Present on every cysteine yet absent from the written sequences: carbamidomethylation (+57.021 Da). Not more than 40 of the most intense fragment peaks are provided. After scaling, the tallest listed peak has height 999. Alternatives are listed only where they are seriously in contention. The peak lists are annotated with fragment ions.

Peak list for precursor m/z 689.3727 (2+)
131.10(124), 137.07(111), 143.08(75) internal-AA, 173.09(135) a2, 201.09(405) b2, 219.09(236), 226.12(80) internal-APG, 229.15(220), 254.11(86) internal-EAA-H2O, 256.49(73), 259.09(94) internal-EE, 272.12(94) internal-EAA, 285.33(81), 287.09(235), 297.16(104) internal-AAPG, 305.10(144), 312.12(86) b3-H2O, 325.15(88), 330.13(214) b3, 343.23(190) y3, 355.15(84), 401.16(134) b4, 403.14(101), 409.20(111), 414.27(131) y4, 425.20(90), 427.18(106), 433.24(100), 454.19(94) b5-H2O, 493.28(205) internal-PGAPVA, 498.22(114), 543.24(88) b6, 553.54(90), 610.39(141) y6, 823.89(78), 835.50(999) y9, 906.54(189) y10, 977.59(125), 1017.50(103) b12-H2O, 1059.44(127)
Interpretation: AEEAAAPGAPVAPVK
Certainty: 0.99
Elemental formula: C61H100N16O20; Monoisotopic mass: 1376.7300 Da; Error: +0.6 ppm; Matched intensity: 60%; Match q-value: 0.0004; Measured neutral mass: 1376.731 Da; Residues whose order the peaks leave open: A1-E2, P7-A9, P10-V11, P13-K15

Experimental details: The sample under study is from Physcomitrium patens. Conditions of this sample: material: protonema; treatment: low light; mixed genotypes: wild type background (plastid roGFP2 sensor line) and gr1 knockout. Protease: trypsin. Instrument = Q Exactive; fragmentation = HCD.